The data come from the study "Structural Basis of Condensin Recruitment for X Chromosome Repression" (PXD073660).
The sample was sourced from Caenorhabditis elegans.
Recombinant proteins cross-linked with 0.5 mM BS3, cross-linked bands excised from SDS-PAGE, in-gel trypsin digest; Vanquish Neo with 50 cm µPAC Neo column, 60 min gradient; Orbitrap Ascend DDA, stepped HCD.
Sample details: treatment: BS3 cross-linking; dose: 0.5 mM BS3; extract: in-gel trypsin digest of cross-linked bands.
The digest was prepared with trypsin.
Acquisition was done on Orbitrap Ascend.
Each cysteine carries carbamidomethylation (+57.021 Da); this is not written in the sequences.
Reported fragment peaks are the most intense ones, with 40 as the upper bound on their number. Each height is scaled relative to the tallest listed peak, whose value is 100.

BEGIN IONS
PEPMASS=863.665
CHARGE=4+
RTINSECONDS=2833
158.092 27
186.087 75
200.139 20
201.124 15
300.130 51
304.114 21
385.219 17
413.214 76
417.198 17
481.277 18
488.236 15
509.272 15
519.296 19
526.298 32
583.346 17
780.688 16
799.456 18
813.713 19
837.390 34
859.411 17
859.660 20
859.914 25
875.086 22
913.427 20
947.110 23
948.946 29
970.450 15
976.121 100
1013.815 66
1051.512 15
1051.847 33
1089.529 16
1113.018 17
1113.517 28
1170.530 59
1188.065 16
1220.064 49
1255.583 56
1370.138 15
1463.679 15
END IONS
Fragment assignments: 519.296 = y_10²⁺; 583.346 = y_11²⁺; 948.946 = y_17²⁺; 1113.018 = y_20²⁺; 1170.530 = y_21²⁺; 780.688 = y_21³⁺; 1220.064 = y_22²⁺; 813.713 = y_22³⁺; 1255.583 = y_23²⁺; 837.390 = y_23³⁺; 875.086 = y_24³⁺; 913.427 = y_25³⁺; 947.110 = y_26³⁺; 1463.679 = y_27²⁺; 976.121 = y_27³⁺; 1013.815 = y_28³⁺; 1051.512 = y_29³⁺; 1089.529 = y_30³⁺; 186.087 = b_2; 300.130 = b_3; 413.214 = b_4; 526.298 = b_5; 970.450 = b_27³⁺; 385.219 = y_7-NH3²⁺; 1188.065 = y_22-CH4SO²⁺; 509.272 = b_5-NH3; 158.092 = a_2; 859.411 = precursor-NH3⁴⁺; 201.124 = IS internal; 304.114 = STD internal; 417.198 = ISTD internal; 859.660 = precursor-NH3⁴⁺ M+1; 859.914 = precursor-NH3⁴⁺ M+2; 1051.847 = y_29³⁺ M+1; 1113.517 = y_20²⁺ M+1
Leading candidate: NANLISTDIAVDNDVNM(ox)EEDD(-h2o)KPGPSRPATVR
Estimated confidence: speculative
Also possible: NANLISTDIAVDNDVNM(ox)EED(-h2o)DKPGPSRPATVR (speculative); NANLISTDIAVDNDVNM(ox)EE(-h2o)DDKPGPSRPATVR (speculative); NANLISTDIAVDNDVNM(ox)E(-h2o)EDDKPGPSRPATVR (speculative)
The site of the modification is ambiguous.